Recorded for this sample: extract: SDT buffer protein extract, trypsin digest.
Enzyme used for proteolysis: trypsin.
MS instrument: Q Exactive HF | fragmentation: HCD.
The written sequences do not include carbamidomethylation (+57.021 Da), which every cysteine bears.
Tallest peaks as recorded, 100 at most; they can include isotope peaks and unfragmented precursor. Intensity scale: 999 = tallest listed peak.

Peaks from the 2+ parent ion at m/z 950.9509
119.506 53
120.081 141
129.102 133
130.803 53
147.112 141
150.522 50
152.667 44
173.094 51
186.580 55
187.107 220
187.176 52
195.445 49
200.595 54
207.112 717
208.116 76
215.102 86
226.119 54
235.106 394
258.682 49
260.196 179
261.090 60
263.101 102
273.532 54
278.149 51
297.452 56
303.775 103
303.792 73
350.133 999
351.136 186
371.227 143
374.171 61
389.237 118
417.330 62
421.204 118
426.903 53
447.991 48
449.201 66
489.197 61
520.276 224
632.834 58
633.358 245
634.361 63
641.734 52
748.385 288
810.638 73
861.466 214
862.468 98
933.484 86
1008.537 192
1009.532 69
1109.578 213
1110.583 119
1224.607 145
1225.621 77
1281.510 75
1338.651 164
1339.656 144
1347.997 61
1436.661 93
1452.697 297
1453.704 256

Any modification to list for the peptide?
Modifications to report: none.

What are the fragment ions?
147.112 y1, 260.196 y2, 389.237 y3, 520.276 y4, 633.358 y5, 748.385 y6, 861.466 y7, 1008.537 y8, 1109.578 y9, 1224.607 y10, 1338.651 y11, 1452.697 y12, 235.106 b2, 350.133 b3, 449.201 b4, 129.102 y1-H2O, 371.227 y3-H2O, 207.112 a2, 421.204 a4, 187.107 DV-CO internal, 215.102 DV internal, 261.090 ME internal, 263.101 FD internal, 374.171 LME internal, 489.197 DLME internal, 120.081 imm(F), 208.116 a2 13C, 351.136 b3 13C, 634.361 y5 13C, 862.468 y7 13C, 1009.532 y8 13C, 1110.583 y9 13C, 1225.621 y10 13C, 1339.656 y11 13C, 1453.704 y12 13C

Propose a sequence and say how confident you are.
SFDVNNDTFLDLMELK
Confidence: 99%

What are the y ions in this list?
y1, y2, y3, y4, y5, y6, y7, y8, y9, y10, y11 and y12.

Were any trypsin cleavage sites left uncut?
None present.